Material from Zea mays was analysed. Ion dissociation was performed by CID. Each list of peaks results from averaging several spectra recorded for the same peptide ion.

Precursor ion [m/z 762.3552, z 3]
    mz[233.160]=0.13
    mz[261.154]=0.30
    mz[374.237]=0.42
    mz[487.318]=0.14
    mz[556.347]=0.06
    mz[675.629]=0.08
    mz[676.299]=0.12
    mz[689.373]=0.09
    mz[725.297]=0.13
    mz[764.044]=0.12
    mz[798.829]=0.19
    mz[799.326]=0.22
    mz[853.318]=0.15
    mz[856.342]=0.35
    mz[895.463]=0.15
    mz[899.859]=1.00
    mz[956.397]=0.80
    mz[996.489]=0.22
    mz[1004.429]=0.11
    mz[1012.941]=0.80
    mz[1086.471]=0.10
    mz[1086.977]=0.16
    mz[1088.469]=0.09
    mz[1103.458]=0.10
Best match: LFLLSDFSQMHIC(+57.02)QTC(+57.02)ER 0.99
PTMs: carbamidomethylation on C13 and carbamidomethylation on C16
Calculated mass: 2284.0439 Da
Order not shown by the fragments: S8-M10, H11-I12, C13-R18
Annotation: 853.318 = y6, 1103.458 = y8, 725.297 = y11(2+), 798.829 = y12(2+), 856.342 = y13(2+), 899.859 = y14(2+), 956.397 = y15(2+), 1012.941 = y16(2+), 675.629 = y16(3+), 1086.471 = y17(2+), 261.154 = b2, 374.237 = b3, 487.318 = b4, 689.373 = b6, 1004.429 = y16-17(2+), 556.347 = b5-18, 233.160 = a2, 799.326 = y12(2+)+i, 1086.977 = y17(2+)+i